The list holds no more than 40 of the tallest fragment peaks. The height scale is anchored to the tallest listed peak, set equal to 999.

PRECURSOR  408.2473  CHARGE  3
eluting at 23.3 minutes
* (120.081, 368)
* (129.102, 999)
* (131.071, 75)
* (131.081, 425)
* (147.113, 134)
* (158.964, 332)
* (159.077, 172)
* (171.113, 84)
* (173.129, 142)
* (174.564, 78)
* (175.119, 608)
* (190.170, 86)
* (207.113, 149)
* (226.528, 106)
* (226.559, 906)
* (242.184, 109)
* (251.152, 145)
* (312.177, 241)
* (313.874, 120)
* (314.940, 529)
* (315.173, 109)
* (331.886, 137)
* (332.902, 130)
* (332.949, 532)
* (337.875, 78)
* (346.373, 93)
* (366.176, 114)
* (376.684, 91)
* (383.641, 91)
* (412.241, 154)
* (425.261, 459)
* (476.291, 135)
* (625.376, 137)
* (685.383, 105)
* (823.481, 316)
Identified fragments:
175.119 y1 +R
312.177 y2 +H
425.261 y3 +L
625.376 y5 +SI
823.481 y7 +PT
412.241 y7^2+
476.291 y8^2+ +K
159.077 b2 +SA
685.383 b7
131.081 a2
Peptide call: SALKPTSILHR
Certainty: near certain
PTMs: none | Elemental formula: C54H95N17O15 | Theoretical neutral mass: 1221.7194 Da | Matched intensity: 32% | Bonds covered: 8 of 10 | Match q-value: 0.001 | Residues the ladder does not order: S1-A2, P5-T6

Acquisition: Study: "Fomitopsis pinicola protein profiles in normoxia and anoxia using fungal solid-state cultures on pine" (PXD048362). Organism of origin: Fomitopsis pinicola. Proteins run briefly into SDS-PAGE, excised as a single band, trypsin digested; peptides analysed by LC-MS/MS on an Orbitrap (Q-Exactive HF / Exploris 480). Cleaved with trypsin. Instrument for these spectra: Orbitrap Exploris 480.